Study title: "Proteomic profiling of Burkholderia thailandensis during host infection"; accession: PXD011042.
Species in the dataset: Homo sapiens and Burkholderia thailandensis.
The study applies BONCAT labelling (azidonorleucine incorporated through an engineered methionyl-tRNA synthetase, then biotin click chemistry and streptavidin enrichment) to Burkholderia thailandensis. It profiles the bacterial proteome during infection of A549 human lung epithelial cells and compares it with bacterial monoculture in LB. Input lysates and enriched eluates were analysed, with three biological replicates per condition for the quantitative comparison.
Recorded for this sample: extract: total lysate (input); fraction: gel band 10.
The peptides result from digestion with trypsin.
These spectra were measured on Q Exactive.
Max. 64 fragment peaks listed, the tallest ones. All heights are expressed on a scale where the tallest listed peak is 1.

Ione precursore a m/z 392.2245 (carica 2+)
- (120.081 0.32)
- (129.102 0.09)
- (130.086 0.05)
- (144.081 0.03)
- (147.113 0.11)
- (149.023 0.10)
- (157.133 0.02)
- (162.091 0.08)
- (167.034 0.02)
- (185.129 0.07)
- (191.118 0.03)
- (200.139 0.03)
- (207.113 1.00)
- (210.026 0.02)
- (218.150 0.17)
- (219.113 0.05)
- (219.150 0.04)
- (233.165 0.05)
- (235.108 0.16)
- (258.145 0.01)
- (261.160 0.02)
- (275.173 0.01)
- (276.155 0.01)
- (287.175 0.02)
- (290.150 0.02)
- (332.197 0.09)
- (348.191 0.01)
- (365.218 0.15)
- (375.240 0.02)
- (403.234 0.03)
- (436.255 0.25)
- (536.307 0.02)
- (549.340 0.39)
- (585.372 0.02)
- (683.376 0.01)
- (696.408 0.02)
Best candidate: SFIAFAK
Reliability: almost certain
Alternatives: n/a
PTMs: none
Calculated mass: 782.4327 Da
Explained intensity: 89%
Bond coverage: 6 of 6
Observed mass: 782.434 Da
Assigned peaks: 147.11 -> y1, 218.15 -> y2, 365.22 -> y3, 436.26 -> y4, 549.34 -> y5, 275.17 -> y5++, 696.41 -> y6, 235.11 -> b2, 348.19 -> b3, 129.10 -> y1-H2O, 130.09 -> y1-NH3, 200.14 -> y2-H2O, 207.11 -> a2, 157.13 -> int. IA-CO, 185.13 -> int. IA, 191.12 -> int. AF-CO, 219.11 -> int. AF, 233.17 -> int. FI-CO, 261.16 -> int. FI, 290.15 -> int. AFA, 332.20 -> int. FIA, 403.23 -> int. IAFA, 120.08 -> Imm-F